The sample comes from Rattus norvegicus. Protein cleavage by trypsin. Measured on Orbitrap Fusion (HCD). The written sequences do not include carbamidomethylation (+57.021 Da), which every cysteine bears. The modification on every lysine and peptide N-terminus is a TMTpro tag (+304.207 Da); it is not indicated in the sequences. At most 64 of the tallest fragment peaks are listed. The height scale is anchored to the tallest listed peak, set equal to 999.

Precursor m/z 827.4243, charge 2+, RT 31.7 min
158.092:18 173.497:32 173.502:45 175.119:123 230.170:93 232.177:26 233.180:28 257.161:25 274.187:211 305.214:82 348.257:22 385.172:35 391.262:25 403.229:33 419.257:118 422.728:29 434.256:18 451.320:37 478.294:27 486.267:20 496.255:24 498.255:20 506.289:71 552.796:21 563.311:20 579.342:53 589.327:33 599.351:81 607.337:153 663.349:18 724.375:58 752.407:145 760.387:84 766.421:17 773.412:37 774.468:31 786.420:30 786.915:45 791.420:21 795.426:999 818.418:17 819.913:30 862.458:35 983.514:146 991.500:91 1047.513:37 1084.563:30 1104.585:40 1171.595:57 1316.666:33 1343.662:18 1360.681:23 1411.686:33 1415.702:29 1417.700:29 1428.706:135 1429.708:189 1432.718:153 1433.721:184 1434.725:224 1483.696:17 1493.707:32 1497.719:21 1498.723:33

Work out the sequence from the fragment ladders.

Taking the precursor at m/z 827.4243 with its charge of 2+, we get a neutral mass of 1652.834 Da.

The y-ion series, read from the C-terminus, with a start of 19.018 (water plus a proton):
y1 175.119: +156.101 = R
y2 274.187: +99.068 = V
y3 403.229: +129.042 = E
y5 663.349: +260.120 = a gap that may be L/I + M(+15.99), or P + Y (this step gives no order)
y? 1047.513: +384.164 = unidentified residues
Gap from the last y ion to MH+: 606.33 = unidentified residues

b ladder (N-terminus first), start = proton (1.007):
b1 419.257: +418.250 = N with the terminal +304.21
b2 506.289: +87.032 = S
b3 607.337: +101.048 = T
b5 791.420: +184.083 = a gap that may be P + S (this step gives no order)
b6 862.458: +71.038 = A
b7 991.500: +129.042 = E
b8 1104.585: +113.085 = L/I

b 1104.585 plus y 403.229 differs from the neutral mass plus two protons by 147.03 = M(+15.99)

These singly charged ions give only part of the sequence: NST[184.083 Da]AELM[+15.9949]EVR. L stands for leucine or isoleucine, which have the same mass.

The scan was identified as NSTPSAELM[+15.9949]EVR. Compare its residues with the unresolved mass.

PS accounts for the 184.083 gap (calc. 184.085).
Calculated mass 1652.836 Da; observed 1652.834 Da.

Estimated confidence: 0.99
Ions assigned: 158.092 [y1-NH3], 175.119 [y1], 257.161 [y2-NH3], 274.187 [y2], 305.214 [whole tag], 385.172 [internal PSAE], 391.262 [a1], 403.229 [y3], 419.257 [b1], 478.294 [a2], 486.267 [y4-CH4SO], 498.255 [internal PSAEL], 506.289 [b2], 579.342 [a3], 589.327 [b3-H2O], 599.351 [y5-CH4SO], 607.337 [b3], 663.349 [y5], 773.412 [b5-H2O], 791.420 [b5], 795.426 [precursor-CH4SO 2+], 818.418 [precursor-H2O 2+], 862.458 [b6], 983.514 [y9-CH4SO], 991.500 [b7], 1047.513 [y9], 1084.563 [y10-CH4SO], 1104.585 [b8], 1171.595 [y11-CH4SO], 1316.666 [b10-CH4SO]